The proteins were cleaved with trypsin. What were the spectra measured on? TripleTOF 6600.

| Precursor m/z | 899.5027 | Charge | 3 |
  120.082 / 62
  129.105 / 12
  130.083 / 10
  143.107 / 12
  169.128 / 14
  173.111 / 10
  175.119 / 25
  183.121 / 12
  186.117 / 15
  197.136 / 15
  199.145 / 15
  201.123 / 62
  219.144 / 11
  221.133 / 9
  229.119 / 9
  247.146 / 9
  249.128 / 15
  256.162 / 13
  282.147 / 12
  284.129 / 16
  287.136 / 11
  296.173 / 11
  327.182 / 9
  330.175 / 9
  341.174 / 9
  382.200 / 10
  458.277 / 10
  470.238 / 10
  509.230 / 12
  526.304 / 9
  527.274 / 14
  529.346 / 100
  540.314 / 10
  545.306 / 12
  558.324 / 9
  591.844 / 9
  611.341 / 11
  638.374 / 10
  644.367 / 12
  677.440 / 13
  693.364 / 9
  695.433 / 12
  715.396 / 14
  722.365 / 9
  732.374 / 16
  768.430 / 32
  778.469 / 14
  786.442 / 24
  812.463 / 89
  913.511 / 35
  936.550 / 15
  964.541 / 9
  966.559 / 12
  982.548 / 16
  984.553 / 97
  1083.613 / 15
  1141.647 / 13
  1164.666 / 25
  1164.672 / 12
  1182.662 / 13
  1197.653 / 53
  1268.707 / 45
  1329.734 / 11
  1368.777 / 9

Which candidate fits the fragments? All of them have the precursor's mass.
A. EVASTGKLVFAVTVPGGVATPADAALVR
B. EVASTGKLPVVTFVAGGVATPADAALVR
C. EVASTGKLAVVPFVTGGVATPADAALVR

B, namely EVASTGKLPVVTFVAGGVATPADAALVR. Matched b and y ions stand at 11 for A, 16 for B and 11 for C.

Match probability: 0.99
Marked peaks: {"y1": 175.119, "y5": 529.346, "y6": 644.367, "y7": 715.396, "y8": 812.463, "y9": 913.511, "y10": 984.553, "y11": 1083.613, "y13": 1197.653, "y14": 1268.707, "b2": 229.119, "b8": 786.442, "b10": 982.548, "b12": 1182.662, "b12(2+)": 591.844, "b13": 1329.734, "b3-H2O": 282.147, "b8-H2O": 768.430, "b10-H2O": 964.541, "b12-H2O": 1164.666, "a2": 201.123, "int(VV)": 199.145, "int(FV)": 247.146, "imm F": 120.082}